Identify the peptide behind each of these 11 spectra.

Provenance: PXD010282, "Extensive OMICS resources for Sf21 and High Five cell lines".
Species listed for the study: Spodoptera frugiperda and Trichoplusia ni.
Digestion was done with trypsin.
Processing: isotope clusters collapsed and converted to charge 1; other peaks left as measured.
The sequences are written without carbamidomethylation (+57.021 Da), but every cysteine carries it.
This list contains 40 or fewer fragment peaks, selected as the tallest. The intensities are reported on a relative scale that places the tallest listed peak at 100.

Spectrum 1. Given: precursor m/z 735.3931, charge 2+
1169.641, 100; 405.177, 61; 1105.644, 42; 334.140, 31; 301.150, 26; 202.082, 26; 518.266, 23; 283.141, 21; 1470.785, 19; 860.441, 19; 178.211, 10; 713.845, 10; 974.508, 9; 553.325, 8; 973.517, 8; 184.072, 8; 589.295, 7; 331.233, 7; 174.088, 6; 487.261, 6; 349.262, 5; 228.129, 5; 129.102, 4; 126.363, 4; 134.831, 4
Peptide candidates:
#1 NSVPVLHSSAAM[Oxidation]LK	0.90
Ion assignments:
1169.641, 100 <y11>; 405.177, 61 <?>; 1105.644, 42 <y11-64>; 334.140, 31 <?>; 301.150, 26 <b3>; 202.082, 26 <b2>; 518.266, 23 <?>; 283.141, 21 <b3-18>; 1470.785, 19 <?>; 860.441, 19 <y8>; 178.211, 10 <?>; 713.845, 10 <?>; 974.508, 9 <b10-18>; 553.325, 8 <?>; 973.517, 8 <y9>; 184.072, 8 <b2-18>; 589.295, 7 <?>; 331.233, 7 <?>; 174.088, 6 <a2>; 487.261, 6 <y9^2>; 349.262, 5 <?>; 228.129, 5 <?>; 129.102, 4 <y1-18>; 126.363, 4 <?>; 134.831, 4 <?>

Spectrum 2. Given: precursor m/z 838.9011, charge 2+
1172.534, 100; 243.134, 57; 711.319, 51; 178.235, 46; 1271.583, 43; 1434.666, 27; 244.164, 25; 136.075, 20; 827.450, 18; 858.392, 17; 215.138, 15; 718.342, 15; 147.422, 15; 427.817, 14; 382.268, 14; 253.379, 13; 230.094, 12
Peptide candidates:
#1 LEYVDDDGRPLCPK	0.90
Ion assignments:
1172.534, 100 <y10>; 243.134, 57 <b2>; 711.319, 51 <?>; 178.235, 46 <?>; 1271.583, 43 <y11>; 1434.666, 27 <y12>; 244.164, 25 <y2>; 136.075, 20 <Y immonium>; 827.450, 18 <y7>; 858.392, 17 <?>; 215.138, 15 <a2>; 718.342, 15 <?>; 147.422, 15 <?>; 427.817, 14 <?>; 382.268, 14 <?>; 253.379, 13 <?>; 230.094, 12 <?>

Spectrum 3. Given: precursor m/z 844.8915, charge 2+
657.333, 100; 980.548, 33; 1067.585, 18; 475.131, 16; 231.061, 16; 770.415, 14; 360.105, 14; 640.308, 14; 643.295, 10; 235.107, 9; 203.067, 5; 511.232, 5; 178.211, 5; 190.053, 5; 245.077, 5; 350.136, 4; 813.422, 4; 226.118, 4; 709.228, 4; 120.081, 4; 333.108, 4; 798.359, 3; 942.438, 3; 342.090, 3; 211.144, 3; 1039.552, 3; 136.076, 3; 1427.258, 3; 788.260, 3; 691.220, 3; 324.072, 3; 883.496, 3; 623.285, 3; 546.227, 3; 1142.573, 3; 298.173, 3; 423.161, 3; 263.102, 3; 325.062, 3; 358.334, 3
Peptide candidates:
#1 DDEDFSPLLPNNNAK	0.99
Ion assignments:
657.333, 100 <y6>; 980.548, 33 <y9>; 1067.585, 18 <y10>; 475.131, 16 <b4>; 231.061, 16 <b2>; 770.415, 14 <y7>; 360.105, 14 <b3>; 640.308, 14 <y6-17>; 643.295, 10 <?>; 235.107, 9 <int FS>; 203.067, 5 <a2>; 511.232, 5 <?>; 178.211, 5 <?>; 190.053, 5 <?>; 245.077, 5 <int DE>; 350.136, 4 <int DFS>; 813.422, 4 <?>; 226.118, 4 <?>; 709.228, 4 <b6>; 120.081, 4 <F immonium>; 333.108, 4 <?>; 798.359, 3 <?>; 942.438, 3 <?>; 342.090, 3 <b3-18>; 211.144, 3 <int PL>; 1039.552, 3 <?>; 136.076, 3 <?>; 1427.258, 3 <?>; 788.260, 3 <b7-18>; 691.220, 3 <b6-18>; 324.072, 3 <?>; 883.496, 3 <y8>; 623.285, 3 <?>; 546.227, 3 <?>; 1142.573, 3 <?>; 298.173, 3 <?>; 423.161, 3 <?>; 263.102, 3 <int DF>; 325.062, 3 <?>; 358.334, 3 <?>

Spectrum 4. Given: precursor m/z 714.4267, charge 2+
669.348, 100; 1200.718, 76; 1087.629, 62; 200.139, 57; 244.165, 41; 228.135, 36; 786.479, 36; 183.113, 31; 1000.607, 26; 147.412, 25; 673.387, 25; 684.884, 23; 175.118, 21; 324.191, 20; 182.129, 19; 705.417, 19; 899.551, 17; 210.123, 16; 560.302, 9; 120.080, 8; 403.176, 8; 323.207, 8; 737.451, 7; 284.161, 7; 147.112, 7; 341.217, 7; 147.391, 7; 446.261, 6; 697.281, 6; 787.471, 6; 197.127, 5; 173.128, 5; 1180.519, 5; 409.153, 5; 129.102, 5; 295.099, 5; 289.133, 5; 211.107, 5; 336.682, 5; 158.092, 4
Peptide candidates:
#1 QVLSTIIINTTPK	0.99
Ion assignments:
669.348, 100 <?>; 1200.718, 76 <y11>; 1087.629, 62 <y10>; 200.139, 57 <a2>; 244.165, 41 <y2>; 228.135, 36 <b2>; 786.479, 36 <y7>; 183.113, 31 <?>; 1000.607, 26 <y9>; 147.412, 25 <?>; 673.387, 25 <y6>; 684.884, 23 <?>; 175.118, 21 <?>; 324.191, 20 <b3-17>; 182.129, 19 <?>; 705.417, 19 <precursor-18^2>; 899.551, 17 <y8>; 210.123, 16 <b2-18>; 560.302, 9 <y5>; 120.080, 8 <?>; 403.176, 8 <?>; 323.207, 8 <b3-18>; 737.451, 7 <b7-18>; 284.161, 7 <?>; 147.112, 7 <y1>; 341.217, 7 <b3>; 147.391, 7 <?>; 446.261, 6 <y4>; 697.281, 6 <?>; 787.471, 6 <?>; 197.127, 5 <?>; 173.128, 5 <?>; 1180.519, 5 <?>; 409.153, 5 <?>; 129.102, 5 <y1-18>; 295.099, 5 <?>; 289.133, 5 <?>; 211.107, 5 <b2-17>; 336.682, 5 <?>; 158.092, 4 <?>

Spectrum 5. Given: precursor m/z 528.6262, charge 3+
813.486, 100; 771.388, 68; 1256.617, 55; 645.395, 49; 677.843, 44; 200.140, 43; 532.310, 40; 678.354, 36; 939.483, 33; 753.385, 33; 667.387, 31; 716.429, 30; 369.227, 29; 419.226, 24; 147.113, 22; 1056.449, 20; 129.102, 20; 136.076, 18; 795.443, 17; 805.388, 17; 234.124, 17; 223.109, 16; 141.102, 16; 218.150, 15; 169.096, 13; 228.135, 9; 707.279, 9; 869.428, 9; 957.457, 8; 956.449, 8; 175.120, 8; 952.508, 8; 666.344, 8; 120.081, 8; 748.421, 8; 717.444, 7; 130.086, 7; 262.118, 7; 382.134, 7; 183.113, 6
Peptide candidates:
#1 KPLEESSPAILNASK	0.90
Ion assignments:
813.486, 100 <y8>; 771.388, 68 <b7>; 1256.617, 55 <?>; 645.395, 49 <y6>; 677.843, 44 <?>; 200.140, 43 <int LN-28>; 532.310, 40 <y5>; 678.354, 36 <?>; 939.483, 33 <b9>; 753.385, 33 <b7-18>; 667.387, 31 <?>; 716.429, 30 <y7>; 369.227, 29 <?>; 419.226, 24 <y4>; 147.113, 22 <y1>; 1056.449, 20 <?>; 129.102, 20 <y1-18>; 136.076, 18 <?>; 795.443, 17 <?>; 805.388, 17 <?>; 234.124, 17 <?>; 223.109, 16 <?>; 141.102, 16 <int PA-28>; 218.150, 15 <?>; 169.096, 13 <int PA>; 228.135, 9 <int LN>; 707.279, 9 <?>; 869.428, 9 <?>; 957.457, 8 <?>; 956.449, 8 <?>; 175.120, 8 <?>; 952.508, 8 <?>; 666.344, 8 <b6-18>; 120.081, 8 <?>; 748.421, 8 <?>; 717.444, 7 <?>; 130.086, 7 <y1-17>; 262.118, 7 <?>; 382.134, 7 <?>; 183.113, 6 <?>

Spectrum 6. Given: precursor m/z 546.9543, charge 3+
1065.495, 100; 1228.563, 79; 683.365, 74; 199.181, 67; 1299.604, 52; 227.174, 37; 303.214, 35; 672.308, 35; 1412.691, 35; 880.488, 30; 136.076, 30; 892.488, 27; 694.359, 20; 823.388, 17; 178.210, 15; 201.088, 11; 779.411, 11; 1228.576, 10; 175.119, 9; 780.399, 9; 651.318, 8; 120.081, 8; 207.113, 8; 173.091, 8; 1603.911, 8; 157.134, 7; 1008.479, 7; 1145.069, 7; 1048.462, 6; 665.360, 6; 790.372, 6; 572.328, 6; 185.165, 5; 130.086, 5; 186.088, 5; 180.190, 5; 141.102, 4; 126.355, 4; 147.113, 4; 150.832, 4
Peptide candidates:
#1 LLLAYGGQEFEDKR	0.99
Ion assignments:
1065.495, 100 <y9>; 1228.563, 79 <y10>; 683.365, 74 <?>; 199.181, 67 <a2>; 1299.604, 52 <y11>; 227.174, 37 <b2>; 303.214, 35 <y2>; 672.308, 35 <?>; 1412.691, 35 <y12>; 880.488, 30 <?>; 136.076, 30 <Y immonium>; 892.488, 27 <?>; 694.359, 20 <y5>; 823.388, 17 <y6>; 178.210, 15 <?>; 201.088, 11 <?>; 779.411, 11 <?>; 1228.576, 10 <?>; 175.119, 9 <y1>; 780.399, 9 <?>; 651.318, 8 <?>; 120.081, 8 <F immonium>; 207.113, 8 <?>; 173.091, 8 <?>; 1603.911, 8 <?>; 157.134, 7 <?>; 1008.479, 7 <y8>; 1145.069, 7 <?>; 1048.462, 6 <y9-17>; 665.360, 6 <?>; 790.372, 6 <?>; 572.328, 6 <?>; 185.165, 5 <?>; 130.086, 5 <?>; 186.088, 5 <int GQ>; 180.190, 5 <?>; 141.102, 4 <?>; 126.355, 4 <?>; 147.113, 4 <?>; 150.832, 4 <?>

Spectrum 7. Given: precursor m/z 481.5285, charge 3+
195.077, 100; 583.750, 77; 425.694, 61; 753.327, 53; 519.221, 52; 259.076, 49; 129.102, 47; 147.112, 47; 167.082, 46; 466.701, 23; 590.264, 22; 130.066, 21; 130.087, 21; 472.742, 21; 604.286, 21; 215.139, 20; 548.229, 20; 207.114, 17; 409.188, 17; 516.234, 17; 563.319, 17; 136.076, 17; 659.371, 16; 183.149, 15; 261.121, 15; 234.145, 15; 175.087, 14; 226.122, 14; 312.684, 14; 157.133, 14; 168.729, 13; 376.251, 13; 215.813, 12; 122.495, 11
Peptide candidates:
#1 EM[Oxidation]AYDHAWM[Oxidation]EK	0.99
Ion assignments:
195.077, 100 <?>; 583.750, 77 <y9^2>; 425.694, 61 <?>; 753.327, 53 <?>; 519.221, 52 <?>; 259.076, 49 <b2-18>; 129.102, 47 <y1-18>; 147.112, 47 <y1>; 167.082, 46 <?>; 466.701, 23 <y7^2>; 590.264, 22 <?>; 130.066, 21 <y2-17^2>; 130.087, 21 <y1-17>; 472.742, 21 <?>; 604.286, 21 <?>; 215.139, 20 <?>; 548.229, 20 <y8^2>; 207.114, 17 <?>; 409.188, 17 <y6^2>; 516.234, 17 <y8-64^2>; 563.319, 17 <?>; 136.076, 17 <Y immonium>; 659.371, 16 <?>; 183.149, 15 <?>; 261.121, 15 <?>; 234.145, 15 <?>; 175.087, 14 <?>; 226.122, 14 <?>; 312.684, 14 <?>; 157.133, 14 <?>; 168.729, 13 <?>; 376.251, 13 <?>; 215.813, 12 <?>; 122.495, 11 <?>

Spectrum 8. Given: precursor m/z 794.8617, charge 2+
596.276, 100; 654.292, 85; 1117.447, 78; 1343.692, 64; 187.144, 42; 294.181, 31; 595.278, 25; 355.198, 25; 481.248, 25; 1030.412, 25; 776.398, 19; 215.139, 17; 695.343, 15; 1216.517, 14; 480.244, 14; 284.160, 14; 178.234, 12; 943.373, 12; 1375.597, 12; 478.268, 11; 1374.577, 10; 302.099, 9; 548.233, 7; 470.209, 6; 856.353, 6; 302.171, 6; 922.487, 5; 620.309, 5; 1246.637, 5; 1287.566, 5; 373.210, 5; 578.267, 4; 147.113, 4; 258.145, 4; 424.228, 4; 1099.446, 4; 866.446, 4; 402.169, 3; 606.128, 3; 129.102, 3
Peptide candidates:
#1 TLSAVSSSSDPSCYK	0.99
Ion assignments:
596.276, 100 <?>; 654.292, 85 <y5>; 1117.447, 78 <y10>; 1343.692, 64 <?>; 187.144, 42 <a2>; 294.181, 31 <?>; 595.278, 25 <?>; 355.198, 25 <b4-18>; 481.248, 25 <?>; 1030.412, 25 <y9>; 776.398, 19 <?>; 215.139, 17 <b2>; 695.343, 15 <?>; 1216.517, 14 <y11>; 480.244, 14 <?>; 284.160, 14 <b3-18>; 178.234, 12 <?>; 943.373, 12 <y8>; 1375.597, 12 <?>; 478.268, 11 <?>; 1374.577, 10 <y13>; 302.099, 9 <?>; 548.233, 7 <?>; 470.209, 6 <y3>; 856.353, 6 <y7>; 302.171, 6 <b3>; 922.487, 5 <?>; 620.309, 5 <?>; 1246.637, 5 <?>; 1287.566, 5 <y12>; 373.210, 5 <b4>; 578.267, 4 <?>; 147.113, 4 <y1>; 258.145, 4 <int SAV>; 424.228, 4 <?>; 1099.446, 4 <y10-18>; 866.446, 4 <?>; 402.169, 3 <?>; 606.128, 3 <?>; 129.102, 3 <y1-18>

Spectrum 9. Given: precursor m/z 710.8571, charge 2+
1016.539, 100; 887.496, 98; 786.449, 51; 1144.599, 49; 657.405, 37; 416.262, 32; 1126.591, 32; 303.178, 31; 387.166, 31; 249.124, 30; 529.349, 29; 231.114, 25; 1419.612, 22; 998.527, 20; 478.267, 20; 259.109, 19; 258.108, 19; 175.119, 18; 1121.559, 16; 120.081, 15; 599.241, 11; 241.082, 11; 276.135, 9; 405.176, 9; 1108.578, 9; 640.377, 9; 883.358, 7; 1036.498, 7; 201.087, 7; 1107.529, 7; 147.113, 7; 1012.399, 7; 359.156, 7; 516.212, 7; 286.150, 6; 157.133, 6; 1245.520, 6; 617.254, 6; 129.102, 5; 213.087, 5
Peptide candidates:
#1 EFQETEQLIQR	0.99
Ion assignments:
1016.539, 100 <y8>; 887.496, 98 <y7>; 786.449, 51 <y6>; 1144.599, 49 <y9>; 657.405, 37 <y5>; 416.262, 32 <y3>; 1126.591, 32 <y9-18>; 303.178, 31 <y2>; 387.166, 31 <b3-18>; 249.124, 30 <a2>; 529.349, 29 <y4>; 231.114, 25 <?>; 1419.612, 22 <?>; 998.527, 20 <y8-18>; 478.267, 20 <?>; 259.109, 19 <b2-18>; 258.108, 19 <int QE>; 175.119, 18 <y1>; 1121.559, 16 <?>; 120.081, 15 <F immonium>; 599.241, 11 <?>; 241.082, 11 <?>; 276.135, 9 <int FQ>; 405.176, 9 <b3>; 1108.578, 9 <?>; 640.377, 9 <y5-17>; 883.358, 7 <?>; 1036.498, 7 <?>; 201.087, 7 <?>; 1107.529, 7 <?>; 147.113, 7 <?>; 1012.399, 7 <?>; 359.156, 7 <int QET>; 516.212, 7 <b4-18>; 286.150, 6 <y2-17>; 157.133, 6 <?>; 1245.520, 6 <?>; 617.254, 6 <b5-18>; 129.102, 5 <?>; 213.087, 5 <?>

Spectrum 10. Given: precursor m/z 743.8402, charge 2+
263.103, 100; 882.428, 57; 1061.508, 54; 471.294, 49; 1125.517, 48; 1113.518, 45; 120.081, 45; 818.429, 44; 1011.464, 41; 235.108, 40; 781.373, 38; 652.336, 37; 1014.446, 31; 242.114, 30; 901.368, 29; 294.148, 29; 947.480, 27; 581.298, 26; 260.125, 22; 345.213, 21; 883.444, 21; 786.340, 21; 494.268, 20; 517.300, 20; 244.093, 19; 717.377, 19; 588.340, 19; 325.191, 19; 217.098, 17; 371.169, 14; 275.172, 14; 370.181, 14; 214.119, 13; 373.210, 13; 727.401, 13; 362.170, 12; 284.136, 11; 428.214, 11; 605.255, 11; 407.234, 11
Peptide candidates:
#1 FDVNETEASSLM[Oxidation]K	0.99
Ion assignments:
263.103, 100 <b2>; 882.428, 57 <y8>; 1061.508, 54 <y10-64>; 471.294, 49 <?>; 1125.517, 48 <y10>; 1113.518, 45 <?>; 120.081, 45 <F immonium>; 818.429, 44 <y8-64>; 1011.464, 41 <y9>; 235.108, 40 <a2>; 781.373, 38 <y7>; 652.336, 37 <y6>; 1014.446, 31 <?>; 242.114, 30 <?>; 901.368, 29 <?>; 294.148, 29 <y2>; 947.480, 27 <?>; 581.298, 26 <y5>; 260.125, 22 <?>; 345.213, 21 <?>; 883.444, 21 <?>; 786.340, 21 <?>; 494.268, 20 <y4>; 517.300, 20 <y5-64>; 244.093, 19 <int NE>; 717.377, 19 <y7-64>; 588.340, 19 <?>; 325.191, 19 <?>; 217.098, 17 <?>; 371.169, 14 <?>; 275.172, 14 <?>; 370.181, 14 <?>; 214.119, 13 <int VN>; 373.210, 13 <?>; 727.401, 13 <?>; 362.170, 12 <b3>; 284.136, 11 <?>; 428.214, 11 <?>; 605.255, 11 <b5>; 407.234, 11 <y3>

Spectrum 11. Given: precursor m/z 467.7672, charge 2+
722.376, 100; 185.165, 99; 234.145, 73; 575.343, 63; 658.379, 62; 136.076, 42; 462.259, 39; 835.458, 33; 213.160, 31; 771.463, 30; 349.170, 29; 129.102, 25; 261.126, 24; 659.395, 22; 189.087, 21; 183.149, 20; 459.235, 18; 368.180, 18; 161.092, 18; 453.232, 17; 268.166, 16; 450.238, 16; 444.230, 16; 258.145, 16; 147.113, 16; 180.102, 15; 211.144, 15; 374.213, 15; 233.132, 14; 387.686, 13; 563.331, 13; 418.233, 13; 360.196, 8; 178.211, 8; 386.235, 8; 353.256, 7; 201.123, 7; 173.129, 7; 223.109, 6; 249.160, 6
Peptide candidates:
#1 VLM[Oxidation]ILDSK	0.99
Ion assignments:
722.376, 100 <y6>; 185.165, 99 <a2>; 234.145, 73 <y2>; 575.343, 63 <y5>; 658.379, 62 <y6-64>; 136.076, 42 <?>; 462.259, 39 <y4>; 835.458, 33 <y7>; 213.160, 31 <b2>; 771.463, 30 <y7-64>; 349.170, 29 <y3>; 129.102, 25 <y1-18>; 261.126, 24 <int LM[Oxidation]>; 659.395, 22 <?>; 189.087, 21 <?>; 183.149, 20 <?>; 459.235, 18 <?>; 368.180, 18 <?>; 161.092, 18 <?>; 453.232, 17 <?>; 268.166, 16 <?>; 450.238, 16 <?>; 444.230, 16 <?>; 258.145, 16 <?>; 147.113, 16 <y1>; 180.102, 15 <?>; 211.144, 15 <?>; 374.213, 15 <int LM[Oxidation]I>; 233.132, 14 <int LM[Oxidation]-28>; 387.686, 13 <?>; 563.331, 13 <?>; 418.233, 13 <y7^2>; 360.196, 8 <b3>; 178.211, 8 <?>; 386.235, 8 <y7-64^2>; 353.256, 7 <?>; 201.123, 7 <?>; 173.129, 7 <?>; 223.109, 6 <?>; 249.160, 6 <?>